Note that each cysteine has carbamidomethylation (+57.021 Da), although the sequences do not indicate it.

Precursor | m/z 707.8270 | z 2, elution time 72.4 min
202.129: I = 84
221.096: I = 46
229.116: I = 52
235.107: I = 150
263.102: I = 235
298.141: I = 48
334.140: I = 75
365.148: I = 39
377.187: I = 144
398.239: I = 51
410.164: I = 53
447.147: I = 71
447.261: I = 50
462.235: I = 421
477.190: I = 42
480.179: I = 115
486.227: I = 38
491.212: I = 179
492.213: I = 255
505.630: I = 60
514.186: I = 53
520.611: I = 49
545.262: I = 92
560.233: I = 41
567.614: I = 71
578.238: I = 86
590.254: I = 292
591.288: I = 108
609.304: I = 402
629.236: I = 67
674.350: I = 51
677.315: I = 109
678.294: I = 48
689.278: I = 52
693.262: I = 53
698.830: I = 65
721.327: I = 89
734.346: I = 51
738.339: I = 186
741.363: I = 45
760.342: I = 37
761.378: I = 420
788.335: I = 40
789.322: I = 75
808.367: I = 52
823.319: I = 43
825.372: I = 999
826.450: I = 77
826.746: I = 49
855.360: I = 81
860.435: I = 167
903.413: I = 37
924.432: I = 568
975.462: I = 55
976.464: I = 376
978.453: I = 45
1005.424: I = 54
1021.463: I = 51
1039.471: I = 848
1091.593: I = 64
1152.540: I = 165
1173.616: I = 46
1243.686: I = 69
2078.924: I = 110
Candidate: DFLDVSEFPM[+15.9949]AK
Certainty: high
Could also be: none
Modified residues: oxidation on M10
Formula: C64H95N13O21S
Bond coverage: 7 of 11
Neutral mass: 1413.639 Da
Peak annotations:
mz,ion
462.235,y(4)
609.304,y(5)
738.339,y(6)
825.372,y(7)
924.432,y(8)
1039.471,y(9)
1152.540,y(10)
263.102,b(2)
491.212,b(4)
677.315,b(6)
398.239,y(4)-CH4SO
674.350,y(6)-CH4SO
721.327,y(6)-NH3
761.378,y(7)-CH4SO
808.367,y(7)-NH3
1021.463,y(9)-H2O
788.335,b(7)-H2O
235.107,a(2)
698.830,precursor-H2O++
229.116,LD internal

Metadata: Protease for the digest: trypsin. The mass spectrometer was timsTOF Pro.